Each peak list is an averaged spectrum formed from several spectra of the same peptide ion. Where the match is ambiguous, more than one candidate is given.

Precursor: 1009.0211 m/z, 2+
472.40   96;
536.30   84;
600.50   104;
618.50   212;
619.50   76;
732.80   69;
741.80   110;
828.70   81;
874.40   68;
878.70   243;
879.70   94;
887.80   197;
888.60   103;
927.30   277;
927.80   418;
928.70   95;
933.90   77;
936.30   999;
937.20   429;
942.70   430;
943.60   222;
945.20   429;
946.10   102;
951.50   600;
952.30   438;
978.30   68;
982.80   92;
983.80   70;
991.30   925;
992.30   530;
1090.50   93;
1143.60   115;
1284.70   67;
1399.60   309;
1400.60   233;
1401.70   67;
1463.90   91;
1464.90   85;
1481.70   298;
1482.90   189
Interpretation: DKYEPAAVSEHGDKKSKK
Chance of being right: 0.99
Modified residues: none; Molecular formula: C87H141N25O30; Order taken from the database: Y3-E4, P5-V8, S9-E10, H11-G12, S16-K17
Annotated peaks:
472.40: y4-H2O or b9-H2O²⁺
536.30: b4
600.50: y5-H2O
618.50: y5
619.50: y5+i
741.80: y14²⁺
828.70: b15²⁺
874.40: b8
878.70: y16-H2O²⁺
887.80: y16²⁺
927.80: y8
928.70: y8+i
936.30: b17²⁺
942.70: y17-H2O²⁺
951.50: y17²⁺
1090.50: b10
1143.60: y10
1284.70: b12
1399.60: b13
1400.60: b13+i
1463.90: y14-H2O
1464.90: y14-H2O+i
1481.70: y14

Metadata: The analysed material came from Rattus norvegicus. Fragmentation used: CID. Fragment m/z values are accurate only to about 0.5.